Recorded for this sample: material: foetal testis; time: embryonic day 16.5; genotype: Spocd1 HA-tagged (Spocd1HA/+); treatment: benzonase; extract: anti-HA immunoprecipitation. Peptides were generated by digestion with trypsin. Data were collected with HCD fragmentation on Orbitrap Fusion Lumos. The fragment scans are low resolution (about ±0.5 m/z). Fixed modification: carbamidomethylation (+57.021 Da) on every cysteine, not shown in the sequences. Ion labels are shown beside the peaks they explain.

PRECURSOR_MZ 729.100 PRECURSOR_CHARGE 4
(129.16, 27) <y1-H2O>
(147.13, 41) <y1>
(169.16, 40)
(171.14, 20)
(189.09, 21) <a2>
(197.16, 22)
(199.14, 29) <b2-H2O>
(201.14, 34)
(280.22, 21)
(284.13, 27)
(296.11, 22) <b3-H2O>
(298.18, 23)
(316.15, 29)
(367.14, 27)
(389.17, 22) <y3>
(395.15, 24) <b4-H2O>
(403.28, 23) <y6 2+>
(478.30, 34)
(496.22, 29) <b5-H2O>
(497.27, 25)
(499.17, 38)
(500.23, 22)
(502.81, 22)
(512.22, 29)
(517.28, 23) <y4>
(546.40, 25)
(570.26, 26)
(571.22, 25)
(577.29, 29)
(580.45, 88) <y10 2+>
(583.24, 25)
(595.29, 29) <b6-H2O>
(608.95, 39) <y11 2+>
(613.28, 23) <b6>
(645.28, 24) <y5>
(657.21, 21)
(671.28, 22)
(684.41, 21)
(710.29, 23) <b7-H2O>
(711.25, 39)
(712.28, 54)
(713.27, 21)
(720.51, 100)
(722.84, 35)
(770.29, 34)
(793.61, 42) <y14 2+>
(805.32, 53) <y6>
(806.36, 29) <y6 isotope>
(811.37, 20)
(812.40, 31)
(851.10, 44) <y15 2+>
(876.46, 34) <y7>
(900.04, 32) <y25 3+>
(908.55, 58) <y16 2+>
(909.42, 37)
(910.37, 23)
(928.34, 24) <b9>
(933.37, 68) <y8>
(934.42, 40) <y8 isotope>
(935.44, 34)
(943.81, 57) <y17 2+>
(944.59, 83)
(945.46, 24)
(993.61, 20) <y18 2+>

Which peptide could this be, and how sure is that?
1. ESPVTVDAEVADDKQLGPEGACQQLEK (0.99)

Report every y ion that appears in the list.
y1, y3, y4, y5, y6, y7, y8, y10, y11, y14, y15, y16, y17, y18 and y25.

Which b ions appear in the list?
b6 and b9.